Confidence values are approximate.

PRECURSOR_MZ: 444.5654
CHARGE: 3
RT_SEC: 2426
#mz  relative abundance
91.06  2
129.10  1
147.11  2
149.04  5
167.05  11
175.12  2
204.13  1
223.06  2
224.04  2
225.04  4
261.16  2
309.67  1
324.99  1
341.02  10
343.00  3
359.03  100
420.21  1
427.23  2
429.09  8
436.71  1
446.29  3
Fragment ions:
ion	m/z
y_1	175.12
Interpretation: DKDHPNTLHVR - about even, 60%
Neutral mass: 1330.674 Da

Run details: Sample conditions: organism: Saccharomyces cerevisiae. The protease here was trypsin. MS2 fragmentation method: HCD.